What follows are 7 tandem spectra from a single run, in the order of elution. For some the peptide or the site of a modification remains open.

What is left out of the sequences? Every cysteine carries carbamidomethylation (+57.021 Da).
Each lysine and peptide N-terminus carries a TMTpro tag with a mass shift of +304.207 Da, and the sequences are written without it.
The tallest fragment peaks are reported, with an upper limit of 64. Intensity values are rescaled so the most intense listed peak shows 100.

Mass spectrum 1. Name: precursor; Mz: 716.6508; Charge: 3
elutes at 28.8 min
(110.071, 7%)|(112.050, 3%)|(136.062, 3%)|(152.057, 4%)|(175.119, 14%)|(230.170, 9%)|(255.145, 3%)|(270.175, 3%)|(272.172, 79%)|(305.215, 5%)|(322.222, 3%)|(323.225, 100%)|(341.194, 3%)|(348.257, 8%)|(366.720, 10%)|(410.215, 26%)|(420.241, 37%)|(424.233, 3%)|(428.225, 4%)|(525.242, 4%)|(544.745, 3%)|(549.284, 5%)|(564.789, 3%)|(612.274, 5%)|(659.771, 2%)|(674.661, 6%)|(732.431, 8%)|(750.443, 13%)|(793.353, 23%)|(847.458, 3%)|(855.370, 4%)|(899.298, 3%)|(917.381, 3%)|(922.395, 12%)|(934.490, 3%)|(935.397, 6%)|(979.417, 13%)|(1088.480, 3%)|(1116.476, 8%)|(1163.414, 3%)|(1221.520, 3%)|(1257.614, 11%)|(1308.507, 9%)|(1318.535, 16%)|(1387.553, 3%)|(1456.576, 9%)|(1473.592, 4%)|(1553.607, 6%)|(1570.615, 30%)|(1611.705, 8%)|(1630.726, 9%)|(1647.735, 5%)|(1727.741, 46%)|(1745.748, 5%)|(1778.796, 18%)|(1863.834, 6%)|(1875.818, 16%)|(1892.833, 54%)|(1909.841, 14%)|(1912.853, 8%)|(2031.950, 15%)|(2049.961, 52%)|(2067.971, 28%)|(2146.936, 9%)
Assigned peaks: none
Top hit: not identified

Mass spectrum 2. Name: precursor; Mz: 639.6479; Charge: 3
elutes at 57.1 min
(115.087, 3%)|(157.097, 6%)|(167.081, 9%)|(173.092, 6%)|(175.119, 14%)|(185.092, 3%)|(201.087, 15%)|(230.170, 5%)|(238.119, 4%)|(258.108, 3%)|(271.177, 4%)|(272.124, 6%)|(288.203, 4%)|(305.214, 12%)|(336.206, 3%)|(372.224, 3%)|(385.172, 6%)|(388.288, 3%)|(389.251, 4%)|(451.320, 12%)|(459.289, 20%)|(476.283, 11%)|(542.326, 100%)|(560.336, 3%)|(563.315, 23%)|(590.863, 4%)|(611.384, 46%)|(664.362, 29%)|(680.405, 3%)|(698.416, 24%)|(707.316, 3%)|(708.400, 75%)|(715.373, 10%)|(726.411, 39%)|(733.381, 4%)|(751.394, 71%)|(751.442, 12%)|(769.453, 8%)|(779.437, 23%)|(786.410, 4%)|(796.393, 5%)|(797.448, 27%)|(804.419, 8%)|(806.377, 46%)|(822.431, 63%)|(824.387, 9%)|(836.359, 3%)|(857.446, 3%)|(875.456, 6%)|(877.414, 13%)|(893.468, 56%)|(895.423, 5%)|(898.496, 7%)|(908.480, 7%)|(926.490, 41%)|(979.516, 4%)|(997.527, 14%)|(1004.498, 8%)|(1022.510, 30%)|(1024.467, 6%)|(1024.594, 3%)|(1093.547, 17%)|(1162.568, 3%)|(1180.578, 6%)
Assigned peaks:
175.119: y1
288.203: y2
389.251: y3
476.283: y4
563.315: y5
664.362: y6
751.394: y7
822.431: y8
893.468: y9
1022.510: y10
1093.547: y11
1180.578: y12
459.289: b2
824.387: b5
895.423: b6
1024.467: b7
271.177: y2-NH3
372.224: y3-NH3
733.381: y7-H2O
804.419: y8-H2O
875.456: y9-H2O
1004.498: y10-H2O
1162.568: y12-H2O
542.326: b3-H3PO4
726.411: b5-H3PO4
806.377: b5-H2O
797.448: b6-H3PO4
877.414: b6-H2O
926.490: b7-H3PO4
997.527: b8-H3PO4
796.393: a5
157.097: internal PS-CO
167.081: internal PS-H2O
173.092: internal AE-CO
185.092: internal PS
201.087: internal AE
272.124: internal AEA
385.172: internal PSAE
305.214: tag ion
Top hit: PGT[+79.9663]PSAEAASTSSTLR - 0.99
Chemical formula: C70[13C]7H131N20[15N]2O32P
Explained intensity: 73%

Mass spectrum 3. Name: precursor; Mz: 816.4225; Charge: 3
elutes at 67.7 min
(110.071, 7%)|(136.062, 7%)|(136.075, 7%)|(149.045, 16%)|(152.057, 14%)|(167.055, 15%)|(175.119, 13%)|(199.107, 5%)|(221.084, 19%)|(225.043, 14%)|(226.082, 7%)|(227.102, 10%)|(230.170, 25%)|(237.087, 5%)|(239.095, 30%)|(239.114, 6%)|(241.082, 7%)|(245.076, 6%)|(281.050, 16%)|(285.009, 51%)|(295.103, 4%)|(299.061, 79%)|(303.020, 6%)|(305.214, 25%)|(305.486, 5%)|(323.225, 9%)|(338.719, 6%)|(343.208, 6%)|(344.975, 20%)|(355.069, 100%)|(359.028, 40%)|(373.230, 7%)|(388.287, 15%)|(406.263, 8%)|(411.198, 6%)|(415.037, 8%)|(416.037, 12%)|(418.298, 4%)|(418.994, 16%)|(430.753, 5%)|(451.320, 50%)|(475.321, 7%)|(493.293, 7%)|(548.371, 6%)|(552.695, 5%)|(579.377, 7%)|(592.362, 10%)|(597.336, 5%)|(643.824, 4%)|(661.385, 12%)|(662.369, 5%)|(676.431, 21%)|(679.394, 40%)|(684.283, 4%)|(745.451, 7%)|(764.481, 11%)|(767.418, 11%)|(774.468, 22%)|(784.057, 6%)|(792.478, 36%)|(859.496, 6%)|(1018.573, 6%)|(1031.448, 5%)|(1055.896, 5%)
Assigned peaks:
451.320: y1
579.377: y2
676.431: y3
338.719: y3(2+)
406.263: b1
493.293: b2
592.362: b3
679.394: b4
792.478: b5
1018.573: b7
745.451: y4-H3PO4
373.230: y4-H3PO4(2+)
859.496: y5-H3PO4
661.385: b4-H2O
774.468: b5-H2O
764.481: a5
305.214: tag ion
Top hit: TSVSLPESQQQNS[+79.9663]PQK picked at isotope +1 - 0.95
Chemical formula: C88[13C]14H171N24[15N]4O38P
Explained intensity: 29%

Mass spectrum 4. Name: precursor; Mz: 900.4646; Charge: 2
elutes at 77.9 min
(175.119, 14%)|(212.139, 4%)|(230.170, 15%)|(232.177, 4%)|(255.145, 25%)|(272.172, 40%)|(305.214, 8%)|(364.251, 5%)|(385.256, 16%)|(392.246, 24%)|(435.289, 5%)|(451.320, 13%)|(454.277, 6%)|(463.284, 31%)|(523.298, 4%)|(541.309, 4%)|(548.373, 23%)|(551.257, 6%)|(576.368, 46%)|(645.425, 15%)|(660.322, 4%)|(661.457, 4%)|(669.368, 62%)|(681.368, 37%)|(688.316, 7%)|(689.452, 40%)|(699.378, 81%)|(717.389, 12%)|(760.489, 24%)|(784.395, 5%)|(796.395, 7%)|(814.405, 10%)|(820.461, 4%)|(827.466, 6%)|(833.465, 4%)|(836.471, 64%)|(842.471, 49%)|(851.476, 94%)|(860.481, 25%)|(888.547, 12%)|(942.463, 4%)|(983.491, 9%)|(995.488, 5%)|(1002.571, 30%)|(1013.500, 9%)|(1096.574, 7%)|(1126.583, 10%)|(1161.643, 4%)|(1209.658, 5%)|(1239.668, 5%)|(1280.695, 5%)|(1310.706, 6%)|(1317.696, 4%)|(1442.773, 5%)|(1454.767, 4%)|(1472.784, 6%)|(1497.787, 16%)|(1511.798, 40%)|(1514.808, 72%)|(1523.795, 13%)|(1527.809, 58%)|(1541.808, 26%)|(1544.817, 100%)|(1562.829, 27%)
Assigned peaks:
175.119: y1
272.172: y2
385.256: y3
392.246: b1
463.284: b2
576.368: b3
689.452: b4
760.489: b5
888.547: b6
255.145: y2-NH3
454.277: y4-H2O
541.309: y5-H2O
699.378: y7-H3PO4
814.405: y8-H3PO4
942.463: y9-H3PO4
1013.500: y10-H3PO4
1126.583: y11-H3PO4
1239.668: y12-H3PO4
660.322: y12-H2O(2+)
1310.706: y13-H3PO4
1317.696: b11-H3PO4
364.251: a1
435.289: a2
548.373: a3
661.457: a4
851.476: p-H3PO4(2+)
305.214: tag ion
Top hit: SALLAQN[+0.9840]GT[+79.9663]SSLPR - 0.90
Chemical formula: C67[13C]7H128N19[15N]2O28P
Explained intensity: 42%

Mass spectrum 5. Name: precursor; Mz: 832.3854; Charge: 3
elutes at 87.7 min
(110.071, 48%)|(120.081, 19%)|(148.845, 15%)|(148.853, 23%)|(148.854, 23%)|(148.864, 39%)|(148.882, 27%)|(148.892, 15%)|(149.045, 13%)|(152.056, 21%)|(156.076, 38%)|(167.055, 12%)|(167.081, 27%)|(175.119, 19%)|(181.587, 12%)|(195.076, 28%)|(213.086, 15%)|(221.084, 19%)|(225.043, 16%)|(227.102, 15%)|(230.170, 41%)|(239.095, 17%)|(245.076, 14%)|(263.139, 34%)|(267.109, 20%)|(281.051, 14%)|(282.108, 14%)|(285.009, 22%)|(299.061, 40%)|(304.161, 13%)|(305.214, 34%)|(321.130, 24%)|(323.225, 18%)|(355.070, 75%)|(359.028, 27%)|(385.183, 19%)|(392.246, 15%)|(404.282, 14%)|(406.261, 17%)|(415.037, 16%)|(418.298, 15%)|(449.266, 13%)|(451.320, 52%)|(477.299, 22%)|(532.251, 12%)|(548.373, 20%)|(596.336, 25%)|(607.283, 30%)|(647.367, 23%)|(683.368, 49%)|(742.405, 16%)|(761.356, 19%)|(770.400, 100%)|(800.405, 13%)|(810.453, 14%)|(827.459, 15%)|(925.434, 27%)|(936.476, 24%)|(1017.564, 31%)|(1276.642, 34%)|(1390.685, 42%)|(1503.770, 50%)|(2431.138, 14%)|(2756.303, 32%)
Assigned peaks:
156.076: y1
385.183: y3
532.251: y4
761.356: y7
392.246: b1
449.266: b2
596.336: b3
683.368: b4
770.400: b5
267.109: y2-NH3
936.476: b7-H3PO4
742.405: a5
110.071: imm(H)
120.081: imm(F)
305.214: tag ion
Top hit: SGFSSPS[+79.9663]PSQTSSLGTAFTQH - 0.70; alternatively SGFSSPSPSQTSS[+79.9663]LGTAFTQH - 0.10; alternatively SGFSSPSPSQTS[+79.9663]SLGTAFTQH - 0.10
These differ only in where the modification sits.

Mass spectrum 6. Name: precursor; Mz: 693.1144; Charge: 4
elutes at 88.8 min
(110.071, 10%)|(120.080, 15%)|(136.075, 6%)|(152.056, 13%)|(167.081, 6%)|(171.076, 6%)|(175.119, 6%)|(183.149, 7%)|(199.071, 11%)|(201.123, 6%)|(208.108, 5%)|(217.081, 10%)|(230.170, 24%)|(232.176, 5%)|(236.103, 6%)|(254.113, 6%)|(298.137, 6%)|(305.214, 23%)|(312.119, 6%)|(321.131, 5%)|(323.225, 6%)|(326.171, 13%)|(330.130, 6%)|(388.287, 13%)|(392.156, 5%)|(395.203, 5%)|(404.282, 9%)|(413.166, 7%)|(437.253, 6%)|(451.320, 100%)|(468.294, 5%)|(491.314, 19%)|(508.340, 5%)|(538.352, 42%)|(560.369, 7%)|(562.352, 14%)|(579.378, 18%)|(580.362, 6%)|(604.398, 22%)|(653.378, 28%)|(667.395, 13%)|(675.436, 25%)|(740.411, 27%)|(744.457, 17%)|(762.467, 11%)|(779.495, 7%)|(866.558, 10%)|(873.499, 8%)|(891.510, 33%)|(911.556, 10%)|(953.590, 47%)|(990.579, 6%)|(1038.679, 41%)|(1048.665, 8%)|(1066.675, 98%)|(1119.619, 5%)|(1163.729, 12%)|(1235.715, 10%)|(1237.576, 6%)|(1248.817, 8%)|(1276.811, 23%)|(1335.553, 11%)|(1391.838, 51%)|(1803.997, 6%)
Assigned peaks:
451.320: y1
538.352: y2
653.378: y3
866.558: b2
953.590: b3
1066.675: b4
1163.729: b5
1276.811: b6
1391.838: b7
468.294: b3-H2O(2+)
1048.665: b4-H2O
744.457: b8-NH3(2+)
1803.997: b11-H2O
1038.679: a4
1248.817: a6
199.071: internal ES-H2O
201.123: internal SL
217.081: internal ES
326.171: internal PLD
305.214: tag ion
Top hit: KESLPLDLSDDQS[+79.9663]N[+0.9840]SK - 0.80

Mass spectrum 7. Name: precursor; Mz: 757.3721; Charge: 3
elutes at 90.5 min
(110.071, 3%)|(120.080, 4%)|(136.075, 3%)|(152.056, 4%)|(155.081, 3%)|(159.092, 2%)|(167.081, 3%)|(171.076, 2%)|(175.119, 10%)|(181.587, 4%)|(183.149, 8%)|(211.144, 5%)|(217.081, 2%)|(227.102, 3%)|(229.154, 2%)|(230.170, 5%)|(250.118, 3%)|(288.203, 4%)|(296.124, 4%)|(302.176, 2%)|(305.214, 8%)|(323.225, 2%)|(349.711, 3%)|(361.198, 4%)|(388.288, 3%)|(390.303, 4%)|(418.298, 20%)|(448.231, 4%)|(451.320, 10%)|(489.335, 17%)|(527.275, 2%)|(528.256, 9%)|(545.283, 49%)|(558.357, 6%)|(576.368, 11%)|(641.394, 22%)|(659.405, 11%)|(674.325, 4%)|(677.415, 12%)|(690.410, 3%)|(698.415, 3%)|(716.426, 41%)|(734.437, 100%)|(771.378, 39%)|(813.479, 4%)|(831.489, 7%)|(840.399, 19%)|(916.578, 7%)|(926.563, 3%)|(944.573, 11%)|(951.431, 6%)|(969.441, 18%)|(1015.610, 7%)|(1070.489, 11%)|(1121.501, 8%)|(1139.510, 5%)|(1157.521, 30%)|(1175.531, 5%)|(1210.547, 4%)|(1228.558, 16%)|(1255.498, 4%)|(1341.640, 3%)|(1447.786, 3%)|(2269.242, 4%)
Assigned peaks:
175.119: y1
361.198: y2
448.231: y3
545.283: y4
674.325: y5
771.378: y6
1255.498: y10
418.298: b1
489.335: b2
576.368: b3
677.415: b4
734.437: b5
831.489: b6
944.573: b7
1015.610: b8
527.275: y4-H2O
528.256: y4-NH3
840.399: y7-H3PO4
969.441: y8-H3PO4
1070.489: y9-H3PO4
1157.521: y10-H3PO4
1228.558: y11-H3PO4
1341.640: y12-H3PO4
558.357: b3-H2O
659.405: b4-H2O
716.426: b5-H2O
813.479: b6-H2O
926.563: b7-H2O
390.303: a1
916.578: a7
155.081: internal GP
183.149: internal PL-CO
211.144: internal PL
227.102: internal PE
159.092: imm(W)
305.214: tag ion
Top hit: LASTGPLASTES[+79.9663]PEPSWR - 0.99
Chemical formula: C90[13C]7H154N23[15N]2O35P
Explained intensity: 80%
Peptide ends: one end was not made by the enzyme

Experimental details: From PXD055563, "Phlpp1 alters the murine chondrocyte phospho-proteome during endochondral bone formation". The biological material was derived from Mus musculus. Sample details: material: chondrocytes; extract: phosphopeptide enriched (Fe-NTA); fraction: 10. Digest: trypsin. The instrument used was Orbitrap Fusion Lumos.